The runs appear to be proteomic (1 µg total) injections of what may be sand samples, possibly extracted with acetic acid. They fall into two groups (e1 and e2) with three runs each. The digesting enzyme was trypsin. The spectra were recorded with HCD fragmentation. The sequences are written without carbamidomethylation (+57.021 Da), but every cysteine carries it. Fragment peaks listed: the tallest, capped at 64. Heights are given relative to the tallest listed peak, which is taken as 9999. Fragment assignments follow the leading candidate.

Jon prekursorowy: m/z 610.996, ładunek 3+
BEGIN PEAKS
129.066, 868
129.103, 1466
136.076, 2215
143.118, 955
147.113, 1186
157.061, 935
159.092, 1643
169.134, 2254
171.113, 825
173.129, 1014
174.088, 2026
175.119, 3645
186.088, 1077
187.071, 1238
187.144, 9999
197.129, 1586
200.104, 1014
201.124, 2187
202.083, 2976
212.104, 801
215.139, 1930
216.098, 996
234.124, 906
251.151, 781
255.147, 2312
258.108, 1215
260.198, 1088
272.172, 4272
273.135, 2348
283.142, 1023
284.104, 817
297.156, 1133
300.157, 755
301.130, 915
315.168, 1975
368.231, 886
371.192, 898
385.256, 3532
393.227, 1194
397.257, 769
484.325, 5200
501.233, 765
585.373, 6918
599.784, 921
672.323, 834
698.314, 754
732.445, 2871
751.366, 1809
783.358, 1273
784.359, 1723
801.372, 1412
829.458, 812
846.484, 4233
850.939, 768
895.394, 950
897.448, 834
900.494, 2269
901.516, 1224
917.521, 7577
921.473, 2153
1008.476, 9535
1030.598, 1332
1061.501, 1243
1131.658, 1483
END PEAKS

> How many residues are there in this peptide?
17 amino acid residues.

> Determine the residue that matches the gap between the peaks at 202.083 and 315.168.
The step is 113.085; leucine or isoleucine (L/I) has residue mass 113.084 and matches it.

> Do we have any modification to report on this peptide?
Negative.

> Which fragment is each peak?
m/z 175.119: y1 +R
m/z 272.172: y2 +P
m/z 385.256: y3 +L
m/z 484.325: y4 +V
m/z 585.373: y5 +T
m/z 732.445: y6 +F
m/z 846.484: y7 +N
m/z 917.521: y8 +A
m/z 1030.598: y9 +I
m/z 1131.658: y10 +T
m/z 202.083: b2 +NS
m/z 315.168: b3 +L
m/z 501.233: b5 +GE
m/z 801.372: b8 +AQT
m/z 255.147: y2-NH3
m/z 368.231: y3-NH3
m/z 829.458: y7-NH3
m/z 900.494: y8-NH3
m/z 297.156: b3-H2O
m/z 783.358: b8-H2O
m/z 174.088: a2
m/z 143.118: int. LG-CO
m/z 171.113: int. LG
m/z 173.129: int. SL-CO
m/z 186.088: int. AN
m/z 187.071: int. GE
m/z 187.144: int. TI-CO
m/z 197.129: int. TI-H2O
m/z 200.104: int. AQ
m/z 201.124: int. SL
m/z 215.139: int. TI
m/z 258.108: int. GEA
m/z 300.157: int. LGE
m/z 371.192: int. LGEA

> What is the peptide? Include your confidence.
NSLGEAQTIANFTVLPR
Conf.: high, 99%
Other contenders: nothing close